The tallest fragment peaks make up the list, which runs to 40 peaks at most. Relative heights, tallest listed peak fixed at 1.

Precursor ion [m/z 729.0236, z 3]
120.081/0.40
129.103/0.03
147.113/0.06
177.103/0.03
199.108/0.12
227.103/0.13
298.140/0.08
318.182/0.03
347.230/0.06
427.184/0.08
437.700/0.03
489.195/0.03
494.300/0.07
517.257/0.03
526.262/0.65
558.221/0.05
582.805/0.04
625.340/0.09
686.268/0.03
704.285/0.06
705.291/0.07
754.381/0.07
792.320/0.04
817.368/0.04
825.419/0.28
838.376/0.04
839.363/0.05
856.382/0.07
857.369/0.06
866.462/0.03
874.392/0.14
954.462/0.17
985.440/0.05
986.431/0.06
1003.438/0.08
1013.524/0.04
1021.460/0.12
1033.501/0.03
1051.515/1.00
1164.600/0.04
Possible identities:
#1 ASTNDSQLGFLPEAEMFSLK (firm, 99%)
Mods: none
Elemental formula: C96H149N23O33S
Theoretical neutral mass: 2184.0409 Da
Bonds covered: 13 of 19
Protein: High affinity cationic amino acid transporter 1 (SLC7A1, P30825)
Residues: 459-478
Organism: Homo sapiens
Stretches of unproven order: A1-D5, S6-Q7, S18-L19
Ions assigned: imm. F = 120.081, y1-18 = 129.103, y1 = 147.113, int PE-28 = 199.108, int PE = 227.103, int PEA = 298.140, int LGF = 318.182, y3 = 347.230, int PEAE = 427.184, b5 = 489.195, y4 = 494.300, y9-18^2+ = 517.257, y9^2+ = 526.262, b6-18 = 558.221, y10^2+ = 582.805, y5 = 625.340, b7 = 704.285, int PEAEMF = 705.291, y6 = 754.381, b8 = 817.368, y7 = 825.419, b9-18 = 856.382, b9-17 = 857.369, b9 = 874.392, y8 = 954.462, b10 = 1021.460, y9-18 = 1033.501, y9 = 1051.515, y10 = 1164.600

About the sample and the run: Species: Homo sapiens. Frag. method: HCD.